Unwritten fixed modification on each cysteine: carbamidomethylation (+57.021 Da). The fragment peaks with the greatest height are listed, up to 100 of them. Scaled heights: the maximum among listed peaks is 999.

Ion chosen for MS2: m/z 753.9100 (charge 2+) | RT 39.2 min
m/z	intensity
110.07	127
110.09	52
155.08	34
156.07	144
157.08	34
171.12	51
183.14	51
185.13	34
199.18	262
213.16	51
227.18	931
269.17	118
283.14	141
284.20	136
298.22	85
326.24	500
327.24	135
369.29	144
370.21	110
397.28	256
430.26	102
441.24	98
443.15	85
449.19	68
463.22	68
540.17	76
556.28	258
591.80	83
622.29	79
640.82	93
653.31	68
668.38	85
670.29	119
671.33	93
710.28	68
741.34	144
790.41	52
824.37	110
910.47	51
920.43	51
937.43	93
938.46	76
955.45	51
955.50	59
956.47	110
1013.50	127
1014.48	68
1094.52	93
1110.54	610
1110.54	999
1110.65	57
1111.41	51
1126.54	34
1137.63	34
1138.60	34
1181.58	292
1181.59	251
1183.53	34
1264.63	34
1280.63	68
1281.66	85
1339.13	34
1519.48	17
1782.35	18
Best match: LLVAPGQCNLATIH, probability 99%
Elemental formula: C66H111N19O19S | Mass error: +2.0 ppm | Bonds covered: 9 of 13 | Precursor neutral mass: 1505.805 Da | Termini: one end was not made by the enzyme | Residues the ladder does not order: Q7-C8, N9-A11
Peak labels:
156.07 y1
269.17 y2
370.21 y3
668.38 y6
956.47 y8
1013.50 y9
1110.54 y10
1181.58 y11
1280.63 y12
640.82 y12 2+
227.18 b2
326.24 b3
397.28 b4
1137.63 b11
938.46 y8-H2O
199.18 a2
155.08 int PG
171.12 int VA
283.14 int PGQ
110.07 H immonium

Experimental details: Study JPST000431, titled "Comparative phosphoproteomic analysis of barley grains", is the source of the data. Conditions of this sample: organism: Hordeum vulgare; material: seed embryo; extract: phosphopeptide enrichment (HAMMOC). Proteolysis was carried out with trypsin. For these measurements the instrument was TripleTOF 5600.